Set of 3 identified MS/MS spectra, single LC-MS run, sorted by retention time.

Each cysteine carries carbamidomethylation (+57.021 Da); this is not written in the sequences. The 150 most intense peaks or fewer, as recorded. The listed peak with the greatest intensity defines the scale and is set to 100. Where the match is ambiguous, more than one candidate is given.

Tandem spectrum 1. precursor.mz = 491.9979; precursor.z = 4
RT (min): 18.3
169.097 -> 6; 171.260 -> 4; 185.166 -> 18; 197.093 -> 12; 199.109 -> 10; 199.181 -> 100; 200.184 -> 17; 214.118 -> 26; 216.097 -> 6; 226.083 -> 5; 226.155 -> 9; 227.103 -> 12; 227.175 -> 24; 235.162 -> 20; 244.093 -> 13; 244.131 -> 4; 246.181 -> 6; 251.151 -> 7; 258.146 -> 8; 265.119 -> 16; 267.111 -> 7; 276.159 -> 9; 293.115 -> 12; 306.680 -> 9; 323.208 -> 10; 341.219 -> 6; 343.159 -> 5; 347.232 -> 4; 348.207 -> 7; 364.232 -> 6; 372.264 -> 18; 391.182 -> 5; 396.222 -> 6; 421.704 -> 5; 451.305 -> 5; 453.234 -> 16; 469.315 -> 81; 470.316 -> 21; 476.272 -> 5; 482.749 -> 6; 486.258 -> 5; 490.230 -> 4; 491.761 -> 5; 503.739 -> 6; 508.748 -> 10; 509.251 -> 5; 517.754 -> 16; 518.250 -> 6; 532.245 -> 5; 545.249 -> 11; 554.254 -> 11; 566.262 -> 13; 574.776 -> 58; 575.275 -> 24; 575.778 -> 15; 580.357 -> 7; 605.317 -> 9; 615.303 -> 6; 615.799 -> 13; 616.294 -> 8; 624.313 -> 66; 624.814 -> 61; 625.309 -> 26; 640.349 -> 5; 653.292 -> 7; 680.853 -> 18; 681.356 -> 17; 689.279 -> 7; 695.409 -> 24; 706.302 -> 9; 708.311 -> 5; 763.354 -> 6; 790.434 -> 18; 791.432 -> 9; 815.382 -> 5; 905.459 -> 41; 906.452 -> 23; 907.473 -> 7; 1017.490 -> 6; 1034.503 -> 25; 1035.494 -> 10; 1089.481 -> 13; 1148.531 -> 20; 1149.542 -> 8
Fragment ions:
m/z 372.264: y3 +PKK
m/z 469.315: y4 +P
m/z 235.162: y4 2+
m/z 695.409: y6 +PE
m/z 348.207: y6 2+
m/z 293.115: b2 +YE
m/z 763.354: b6
m/z 503.739: b8 2+ +NE
m/z 554.254: b9 2+ +T
m/z 451.305: y4-H2O
m/z 580.357: y5-H2O
m/z 1089.481: b9-H2O
m/z 545.249: b9-H2O 2+
m/z 265.119: a2
m/z 323.208: internal PPK
m/z 486.258: internal EDKL
m/z 470.316: y4 isotope
Top hit: YEDKLNNETYPEPPKK
Est. probability: 90%
Chemical formula: C88H133N21O30 | Explained intensity: 22% | Backbone bonds with an ion: 7 of 15

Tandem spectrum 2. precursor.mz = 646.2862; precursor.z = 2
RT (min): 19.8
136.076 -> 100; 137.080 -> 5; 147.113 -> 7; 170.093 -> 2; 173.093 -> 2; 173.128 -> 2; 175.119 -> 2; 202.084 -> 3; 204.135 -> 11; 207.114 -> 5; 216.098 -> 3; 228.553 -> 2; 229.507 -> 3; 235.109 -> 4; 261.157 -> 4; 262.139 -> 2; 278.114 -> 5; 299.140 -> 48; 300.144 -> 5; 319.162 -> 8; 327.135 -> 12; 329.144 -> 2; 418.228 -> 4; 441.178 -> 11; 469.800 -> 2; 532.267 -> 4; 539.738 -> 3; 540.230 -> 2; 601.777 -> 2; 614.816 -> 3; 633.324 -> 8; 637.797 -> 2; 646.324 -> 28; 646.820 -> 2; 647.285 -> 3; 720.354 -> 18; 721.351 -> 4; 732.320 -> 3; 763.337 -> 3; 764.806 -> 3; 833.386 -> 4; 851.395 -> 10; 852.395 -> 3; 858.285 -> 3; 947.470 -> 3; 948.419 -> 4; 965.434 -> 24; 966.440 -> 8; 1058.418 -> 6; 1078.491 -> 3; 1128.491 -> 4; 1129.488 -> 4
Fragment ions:
m/z 147.113: y1 +K
m/z 204.135: y2 +G
m/z 319.162: y3 +D
m/z 418.228: y4 +V
m/z 633.324: y6 +TN
m/z 720.354: y7 +S
m/z 851.395: y8 +M
m/z 965.434: y9 +N
m/z 1128.491: y10 +Y
m/z 327.135: b2 +YY
m/z 441.178: b3 +N
m/z 833.386: y8-H2O
m/z 948.419: y9-NH3
m/z 299.140: a2
m/z 216.098: internal TN
m/z 278.114: internal YN
m/z 329.144: internal NVD
m/z 136.076: Y immonium
m/z 137.080: Y immonium isotope
m/z 300.144: a2 isotope
m/z 721.351: y7 isotope
m/z 852.395: y8 isotope
m/z 966.440: y9 isotope
m/z 1129.488: y10 isotope
Top hit: YYNMSTNVDGK
Est. probability: 99%
Chemical formula: C55H82N14O20S | Explained intensity: 75% | Backbone bonds with an ion: 9 of 10

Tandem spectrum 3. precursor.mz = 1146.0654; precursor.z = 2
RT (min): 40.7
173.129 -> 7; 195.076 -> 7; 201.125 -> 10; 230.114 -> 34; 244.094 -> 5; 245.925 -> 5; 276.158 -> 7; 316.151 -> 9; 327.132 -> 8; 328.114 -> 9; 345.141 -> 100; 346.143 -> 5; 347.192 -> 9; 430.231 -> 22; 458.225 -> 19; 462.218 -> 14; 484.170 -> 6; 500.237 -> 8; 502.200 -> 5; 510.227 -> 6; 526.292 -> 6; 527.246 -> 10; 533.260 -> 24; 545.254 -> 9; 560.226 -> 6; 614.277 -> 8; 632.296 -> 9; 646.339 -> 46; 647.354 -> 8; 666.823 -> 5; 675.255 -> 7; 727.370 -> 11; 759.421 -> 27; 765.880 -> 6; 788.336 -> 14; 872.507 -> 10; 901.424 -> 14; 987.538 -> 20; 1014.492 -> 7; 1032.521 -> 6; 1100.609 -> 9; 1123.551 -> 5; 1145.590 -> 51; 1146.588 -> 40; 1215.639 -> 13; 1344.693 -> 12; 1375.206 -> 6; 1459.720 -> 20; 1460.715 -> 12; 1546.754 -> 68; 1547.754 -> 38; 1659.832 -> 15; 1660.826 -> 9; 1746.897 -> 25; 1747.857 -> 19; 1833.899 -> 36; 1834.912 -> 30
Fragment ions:
m/z 276.158: y2 +EK
m/z 347.192: y3 +A
m/z 462.218: y4 +D
m/z 533.260: y5 +A
m/z 646.339: y6 +L
m/z 759.421: y7 +I
m/z 872.507: y8 +I
m/z 987.538: y9 +D
m/z 1100.609: y10 +I
m/z 1215.639: y11 +D
m/z 1344.693: y12 +E
m/z 1459.720: y13 +D
m/z 1546.754: y14 +S
m/z 1659.832: y15 +I
m/z 1746.897: y16 +S
m/z 1833.899: y17 +S
m/z 230.114: b2 +TQ
m/z 345.141: b3 +D
m/z 458.225: b4 +I
m/z 545.254: b5 +S
m/z 632.296: b6 +S
m/z 327.132: b3-H2O
m/z 328.114: b3-NH3
m/z 527.246: b5-H2O
m/z 614.277: b6-H2O
m/z 727.370: b7-H2O
m/z 430.231: a4
m/z 173.129: internal IS-CO
m/z 201.125: internal IS
m/z 244.094: internal QD
m/z 316.151: internal DIS
m/z 346.143: b3 isotope
m/z 1460.715: y13 isotope
m/z 1547.754: y14 isotope
m/z 1660.826: y15 isotope
m/z 1834.912: y17 isotope
Top hit: TQDISSISDEDIDIILADAEK
Est. probability: 99%
Chemical formula: C96H159N23O41 | Explained intensity: 75% | Backbone bonds with an ion: 18 of 20

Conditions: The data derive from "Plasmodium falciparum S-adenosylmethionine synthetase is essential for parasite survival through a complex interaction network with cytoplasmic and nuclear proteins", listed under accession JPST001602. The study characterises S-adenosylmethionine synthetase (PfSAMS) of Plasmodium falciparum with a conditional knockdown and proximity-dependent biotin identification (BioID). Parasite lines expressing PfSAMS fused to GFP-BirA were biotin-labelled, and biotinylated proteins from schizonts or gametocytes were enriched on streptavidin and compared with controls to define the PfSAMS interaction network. Recorded for this sample: organism: Plasmodium falciparum; strain: NF54; extract: streptavidin pull-down of biotinylated proteins; method: nanoLC-MS/MS Orbitrap Exploris 480 DDA positive mode. The proteins had been digested by trypsin. Fragmentation used: HCD.